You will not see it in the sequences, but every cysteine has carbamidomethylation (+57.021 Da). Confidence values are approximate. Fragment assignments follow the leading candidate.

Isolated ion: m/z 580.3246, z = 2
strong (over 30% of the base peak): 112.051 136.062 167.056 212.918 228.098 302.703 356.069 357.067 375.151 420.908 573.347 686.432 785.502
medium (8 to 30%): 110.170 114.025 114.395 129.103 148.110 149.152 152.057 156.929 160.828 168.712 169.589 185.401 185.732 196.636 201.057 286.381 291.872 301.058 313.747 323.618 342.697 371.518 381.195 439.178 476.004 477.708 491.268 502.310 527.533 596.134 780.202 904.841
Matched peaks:
y4: 502.310
y5 +A: 573.347
y6 +I: 686.432
y7 +V: 785.502
b4: 375.151
y1-H2O: 129.103
b3-H2O: 228.098
Top candidate: SSAEVIAQARK
Match probability: 0.90
PTMs: none | Elemental formula: C48H86N16O17 | Backbone bonds with an ion: 4 of 10 | Protein: Dihydropyrimidinase-related protein 2 (DPYSL2, Q16555) | Taxon: Homo sapiens | Measured neutral mass: 1158.635 Da

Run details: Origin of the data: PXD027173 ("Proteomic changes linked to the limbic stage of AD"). The sample was prepared from Homo sapiens. Conditions of this sample: material: brain tissue, CA1 field of hippocampus; clinical group: Alzheimer's disease (Braak stage III-IV); extract: Fe(III)-IMAC phosphopeptide enrichment. Digestion: trypsin. How were the spectra acquired? On Q Exactive HF, using HCD.